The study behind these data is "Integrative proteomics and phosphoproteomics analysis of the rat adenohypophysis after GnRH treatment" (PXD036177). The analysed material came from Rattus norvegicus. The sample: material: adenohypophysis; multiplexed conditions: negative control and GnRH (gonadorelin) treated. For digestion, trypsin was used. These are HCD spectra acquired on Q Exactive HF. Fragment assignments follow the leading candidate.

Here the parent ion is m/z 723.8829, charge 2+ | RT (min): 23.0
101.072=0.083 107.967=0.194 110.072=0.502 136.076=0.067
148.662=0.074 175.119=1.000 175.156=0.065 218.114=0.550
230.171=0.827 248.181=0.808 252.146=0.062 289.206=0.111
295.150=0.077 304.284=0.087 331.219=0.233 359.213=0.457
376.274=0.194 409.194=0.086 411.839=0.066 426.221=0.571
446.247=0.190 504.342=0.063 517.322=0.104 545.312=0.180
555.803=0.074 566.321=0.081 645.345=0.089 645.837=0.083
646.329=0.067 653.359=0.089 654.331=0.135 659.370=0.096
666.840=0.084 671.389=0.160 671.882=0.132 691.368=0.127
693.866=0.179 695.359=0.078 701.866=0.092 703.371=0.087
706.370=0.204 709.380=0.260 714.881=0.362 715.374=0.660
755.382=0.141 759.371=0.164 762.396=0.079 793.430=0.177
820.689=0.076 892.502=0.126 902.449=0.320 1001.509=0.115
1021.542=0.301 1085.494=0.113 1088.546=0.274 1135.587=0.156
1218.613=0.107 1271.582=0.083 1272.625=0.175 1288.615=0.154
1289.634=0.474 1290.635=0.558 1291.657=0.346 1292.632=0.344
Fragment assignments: [(175.119, "y1"), (426.221, "y4"), (654.331, "y6"), (755.382, "y7"), (902.449, "y8"), (1001.509, "y9"), (1088.546, "y10"), (359.213, "b1"), (446.247, "b2"), (545.312, "b3"), (793.430, "b5"), (892.502, "b6"), (1021.542, "b7"), (1135.587, "b9"), (295.150, "y2-NH3"), (409.194, "y4-NH3"), (331.219, "a1"), (517.322, "a3"), (714.881, "precursor-H2O(2+)"), (715.374, "precursor-NH3(2+)"), (110.072, "Imm-H"), (230.171, "intact tag")]
Proposed peptides:
1. (tmt)-ESVFTVEGGHR (0.99)
Mods: a TMT 6/10/11-plex tag on the N-terminus; Formula: C60[13C]4H100N17[15N]O20; Precursor mass error: +3.2 ppm; Source protein: Prohibitin-2 (Phb2, Q5XIH7); Position in protein: 38-48